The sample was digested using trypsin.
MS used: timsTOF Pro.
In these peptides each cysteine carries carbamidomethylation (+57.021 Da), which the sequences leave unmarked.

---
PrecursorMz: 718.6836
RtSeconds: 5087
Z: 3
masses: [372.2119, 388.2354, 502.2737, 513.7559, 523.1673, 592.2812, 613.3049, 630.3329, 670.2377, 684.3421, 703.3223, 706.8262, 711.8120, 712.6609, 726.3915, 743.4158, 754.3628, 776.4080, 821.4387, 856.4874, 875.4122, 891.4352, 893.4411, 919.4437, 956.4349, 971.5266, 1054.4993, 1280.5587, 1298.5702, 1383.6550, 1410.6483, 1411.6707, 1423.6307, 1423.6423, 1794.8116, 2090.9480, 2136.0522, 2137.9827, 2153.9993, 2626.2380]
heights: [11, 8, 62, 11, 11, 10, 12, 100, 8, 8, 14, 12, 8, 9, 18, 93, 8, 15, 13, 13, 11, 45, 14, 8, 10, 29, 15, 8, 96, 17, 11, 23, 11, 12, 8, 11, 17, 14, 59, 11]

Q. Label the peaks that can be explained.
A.
| m/z | ion |
|---|---|
| 502.2737 | y5 |
| 630.3329 | y6 |
| 743.4158 | y7 |
| 372.2119 | y7++ |
| 971.5266 | y9 |
| 776.4080 | b6 |
| 891.4352 | b7 |
| 1054.4993 | b8 |
| 592.2812 | b9++ |
| 1298.5702 | b10 |
| 919.4437 | b15++ |
| 613.3049 | y6-NH3 |
| 726.3915 | y7-NH3 |
| 1280.5587 | b10-H2O |
| 754.3628 | b12-NH3++ |
| 875.4122 | b14-NH3++ |
| 523.1673 | int. DYED |

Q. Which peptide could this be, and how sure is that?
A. FRPDLFDYEDILQNAAAR
Estimated probability: 90%
Close rivals: nothing close

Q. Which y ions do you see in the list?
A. y5, y6, y7 and y9.

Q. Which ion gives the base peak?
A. That peak, m/z 630.3329, is y6: the last 6 residues (QNAAAR), charge 1+.